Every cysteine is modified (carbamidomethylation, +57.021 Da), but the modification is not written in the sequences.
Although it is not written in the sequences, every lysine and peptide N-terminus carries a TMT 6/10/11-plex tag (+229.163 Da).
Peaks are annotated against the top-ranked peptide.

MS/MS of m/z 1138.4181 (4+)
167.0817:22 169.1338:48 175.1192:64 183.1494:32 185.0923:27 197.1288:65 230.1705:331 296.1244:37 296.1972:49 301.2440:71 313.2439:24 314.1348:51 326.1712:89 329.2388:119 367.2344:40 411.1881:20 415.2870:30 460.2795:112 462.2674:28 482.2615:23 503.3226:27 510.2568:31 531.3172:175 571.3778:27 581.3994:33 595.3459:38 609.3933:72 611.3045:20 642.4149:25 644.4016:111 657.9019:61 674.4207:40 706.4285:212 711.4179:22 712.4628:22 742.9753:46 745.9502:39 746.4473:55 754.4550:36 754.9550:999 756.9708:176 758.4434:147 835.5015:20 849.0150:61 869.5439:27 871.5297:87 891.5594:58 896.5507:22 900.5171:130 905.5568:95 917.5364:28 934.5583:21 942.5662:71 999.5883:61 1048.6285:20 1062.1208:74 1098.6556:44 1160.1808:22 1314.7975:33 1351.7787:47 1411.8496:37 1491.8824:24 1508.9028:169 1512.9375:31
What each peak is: 167.0817 is internal-PS-H2O, 169.1338 is internal-PV-CO, 175.1192 is y1+, 185.0923 is internal-PS, 197.1288 is internal-PV, 230.1705 is intact tag, 296.1244 is internal-PSE-H2O, 296.1972 is internal-PVV, 301.2440 is a1+, 314.1348 is internal-PSE, 326.1712 is internal-EPV, 329.2388 is b1+, 367.2344 is internal-PVVA, 411.1881 is internal-PSEP, 415.2870 is internal-GK, 460.2795 is b2+, 462.2674 is y4+, 482.2615 is internal-PSLPS, 503.3226 is a3+, 510.2568 is internal-PSEPV, 531.3172 is b3+, 571.3778 is internal-GVGK, 595.3459 is internal-PVVALD, 609.3933 is internal-PPGK, 611.3045 is internal-PSLPSE, 644.4016 is b4+, 657.9019 is y10++, 674.4207 is y6+, 706.4285 is y11++, 745.9502 is y12-H2O++, 746.4473 is y12-NH3++, 754.9550 is y12++, 756.9708 is b11++, 758.4434 is b5+, 849.0150 is b13++, 871.5297 is b6+, 896.5507 is b14-H2O++, 900.5171 is y8+, 905.5568 is b14++, 917.5364 is y15++, 942.5662 is b7+, 999.5883 is b8+, 1062.1208 is b17++, 1098.6556 is b9+, 1160.1808 is b19++, 1314.7975 is y10+, 1411.8496 is y11+, 1491.8824 is y12-NH3+, 1508.9028 is y12+, 1512.9375 is b11+
Leading candidate: VMAINLAGVGKPSLPSEPVVALDPIDPPGKPEVISVTR 0.99
Modifications: only the fixed ones; Calculated mass: 4549.6166 Da; Precursor mass error: +5.9 ppm; Backbone bonds with an ion: 22 of 37; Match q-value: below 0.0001; From protein: Titin (Ttn, A2ASS6); Measured neutral mass: 4549.643 Da; Residues the ladder does not order: G10-K11, P12-S13, P15-E17, P18-V19, V20-D23, P24-D26, G29-K30, P31-E32, V33-I34, S35-T37

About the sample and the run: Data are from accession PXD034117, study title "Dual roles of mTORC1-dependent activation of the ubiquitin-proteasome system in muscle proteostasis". Biological source: Mus musculus. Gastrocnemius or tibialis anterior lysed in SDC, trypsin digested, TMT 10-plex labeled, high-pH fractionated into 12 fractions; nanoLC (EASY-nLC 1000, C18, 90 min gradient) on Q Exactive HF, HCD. Experimental condition: material: skeletal muscle. The proteins had been digested by trypsin. Note that the instrument was Q Exactive HF.